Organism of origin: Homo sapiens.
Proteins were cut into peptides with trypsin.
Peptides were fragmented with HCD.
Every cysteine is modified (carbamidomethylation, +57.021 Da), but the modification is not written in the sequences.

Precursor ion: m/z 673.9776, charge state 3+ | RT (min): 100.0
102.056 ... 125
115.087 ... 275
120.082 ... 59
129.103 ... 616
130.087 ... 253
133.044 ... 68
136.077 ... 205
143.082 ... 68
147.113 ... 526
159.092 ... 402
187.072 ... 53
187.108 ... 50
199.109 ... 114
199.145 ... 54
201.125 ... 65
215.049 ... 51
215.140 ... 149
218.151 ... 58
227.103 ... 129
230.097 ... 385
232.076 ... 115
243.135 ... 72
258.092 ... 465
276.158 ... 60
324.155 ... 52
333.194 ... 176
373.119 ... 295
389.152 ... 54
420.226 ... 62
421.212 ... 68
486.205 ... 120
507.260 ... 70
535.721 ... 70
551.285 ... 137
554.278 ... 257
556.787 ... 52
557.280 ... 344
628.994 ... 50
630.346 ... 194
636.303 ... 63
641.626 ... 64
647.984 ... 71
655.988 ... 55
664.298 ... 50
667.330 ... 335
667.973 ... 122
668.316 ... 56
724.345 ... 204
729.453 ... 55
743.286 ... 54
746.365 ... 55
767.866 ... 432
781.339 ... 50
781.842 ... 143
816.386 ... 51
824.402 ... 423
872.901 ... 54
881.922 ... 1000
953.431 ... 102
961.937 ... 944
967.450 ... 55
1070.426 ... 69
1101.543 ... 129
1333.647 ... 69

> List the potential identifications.
  PCDLSNPESRVEESSWK (99%)

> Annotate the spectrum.
  881.922 y_15 2+
  961.937 y_16 2+
  129.103 y_1-H2O
  147.113 y_1
  258.092 b_2
  767.866 y_13 2+
  824.402 y_14 2+
  159.092 Imm-W
  230.097 a_2
  667.330 y_11 2+
  373.119 b_3
  554.278 y_9 2+
  130.087 y_1-NH3
  724.345 y_12 2+
  333.194 y_2
  227.103 int. PE
  102.056 Imm-E
  667.973 precursor-H2O 3+
  486.205 b_4
  199.109 int. PE-CO
  953.431 y_16-NH3 2+
  507.260 y_4
  1333.647 y_11
  133.044 Imm-C(cam)
  201.125 int. LS
  641.626 y_16 3+
  636.303 y_5
  420.226 y_3
  389.152 int. CDL